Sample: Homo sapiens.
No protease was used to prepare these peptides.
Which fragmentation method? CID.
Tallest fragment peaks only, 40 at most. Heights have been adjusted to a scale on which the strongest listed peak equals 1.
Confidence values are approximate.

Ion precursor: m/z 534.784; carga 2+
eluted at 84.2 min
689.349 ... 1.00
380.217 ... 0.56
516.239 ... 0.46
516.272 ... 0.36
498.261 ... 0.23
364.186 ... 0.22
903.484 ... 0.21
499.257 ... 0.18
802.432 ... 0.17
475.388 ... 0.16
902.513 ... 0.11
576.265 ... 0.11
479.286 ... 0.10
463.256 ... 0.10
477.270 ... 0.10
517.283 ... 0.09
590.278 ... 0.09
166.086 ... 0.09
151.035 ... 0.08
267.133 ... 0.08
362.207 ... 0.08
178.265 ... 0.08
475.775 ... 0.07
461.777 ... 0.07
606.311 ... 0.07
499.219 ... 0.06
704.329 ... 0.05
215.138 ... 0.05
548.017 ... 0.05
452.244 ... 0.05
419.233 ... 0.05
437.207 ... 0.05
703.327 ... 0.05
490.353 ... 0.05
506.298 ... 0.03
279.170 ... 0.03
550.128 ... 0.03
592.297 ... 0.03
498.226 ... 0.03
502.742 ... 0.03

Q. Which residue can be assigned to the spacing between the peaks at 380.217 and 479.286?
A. The match is valine (V): gap 99.069, residue mass 99.068.

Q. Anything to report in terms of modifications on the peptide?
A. No modifications to list.

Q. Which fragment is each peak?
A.
ion	m/z
y1	166.086
internal LT	215.138
y2	267.133
y3-H2O	362.207
internal YLS	364.186
y3	380.217
y4	479.286
b5	590.278
b6	689.349
b7	802.432
b8	903.484

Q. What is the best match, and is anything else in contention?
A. PYLSEVLTF [85%] or something unlisted [15%]

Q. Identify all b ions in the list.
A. b5, b6, b7 and b8.

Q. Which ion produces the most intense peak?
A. The m/z 689.349 peak is b6, meaning the first 6 residues (PYLSEV), charge 1+.

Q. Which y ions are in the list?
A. y1, y2, y3 and y4.